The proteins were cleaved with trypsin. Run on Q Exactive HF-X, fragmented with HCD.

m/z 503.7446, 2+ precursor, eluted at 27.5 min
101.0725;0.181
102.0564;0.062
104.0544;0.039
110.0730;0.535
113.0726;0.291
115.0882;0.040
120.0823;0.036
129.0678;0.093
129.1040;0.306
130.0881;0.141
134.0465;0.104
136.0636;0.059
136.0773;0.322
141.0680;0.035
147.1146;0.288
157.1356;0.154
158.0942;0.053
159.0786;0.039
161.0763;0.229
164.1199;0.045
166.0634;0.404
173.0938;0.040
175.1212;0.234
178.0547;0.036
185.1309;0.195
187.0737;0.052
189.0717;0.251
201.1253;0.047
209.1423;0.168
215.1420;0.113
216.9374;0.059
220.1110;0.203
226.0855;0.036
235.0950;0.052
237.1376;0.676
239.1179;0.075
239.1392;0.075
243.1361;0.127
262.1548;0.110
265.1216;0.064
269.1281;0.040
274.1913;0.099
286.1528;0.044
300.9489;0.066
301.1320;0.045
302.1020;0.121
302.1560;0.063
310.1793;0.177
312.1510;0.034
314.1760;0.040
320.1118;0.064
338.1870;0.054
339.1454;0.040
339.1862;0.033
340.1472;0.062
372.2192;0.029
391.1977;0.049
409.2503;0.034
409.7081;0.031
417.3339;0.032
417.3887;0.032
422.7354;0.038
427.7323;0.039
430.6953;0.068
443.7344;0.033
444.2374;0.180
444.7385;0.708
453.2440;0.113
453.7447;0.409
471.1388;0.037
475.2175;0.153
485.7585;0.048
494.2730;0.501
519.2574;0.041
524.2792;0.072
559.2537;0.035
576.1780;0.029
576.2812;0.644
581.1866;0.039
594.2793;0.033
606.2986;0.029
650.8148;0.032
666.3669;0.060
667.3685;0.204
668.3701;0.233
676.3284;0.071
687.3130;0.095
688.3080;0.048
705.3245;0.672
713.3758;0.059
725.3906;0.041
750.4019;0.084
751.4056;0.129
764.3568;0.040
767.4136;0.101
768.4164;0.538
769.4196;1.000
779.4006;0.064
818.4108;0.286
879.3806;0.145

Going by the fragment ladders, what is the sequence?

The precursor ion at m/z 503.7446 carries charge 2+, so its neutral mass is 1005.475 Da.

y series, read from the C-terminus, starting from water plus a proton (19.018):
y1 175.1212: +156.1034 = R
y2 262.1548: +87.0336 = S
y3 391.1977: +129.0429 = E
y4 519.2574: +128.0597 = Q
y5 576.2812: +57.0238 = G
y6 705.3245: +129.0433 = E
y7 818.4108: +113.0863 = L/I
Spacing between the final y ion and MH+: 188.07 = a gap (could be G + M, or S + T, in either order)

b-ion ladder, read starting at the N-terminus, from a single proton (1.007):
b2 189.0717: +188.0644 = a gap (could be G + M, or S + T, in either order)
b3 302.1560: +113.0843 = L/I

So far the sequence reads <188.0644>LEGQESR, with masses in place of the unread parts. Mass does not tell L from I, so L stands for either.

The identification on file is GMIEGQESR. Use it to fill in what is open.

188.0644 Da is GM, whose residues add up to 188.062.
Calculated mass 1005.455 Da; observed 1005.475 Da.

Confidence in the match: 0.90
What each peak is: 101.0725 Q immonium; 102.0564 E immonium; 104.0544 M immonium; 158.0942 y1-17; 161.0763 a2; 175.1212 y1; 189.0717 b2; 262.1548 y2; 302.1560 b3; 391.1977 y3; 409.7081 y7^2; 519.2574 y4; 559.2537 y5-17; 576.2812 y5; 687.3130 y6-18; 705.3245 y6; 818.4108 y7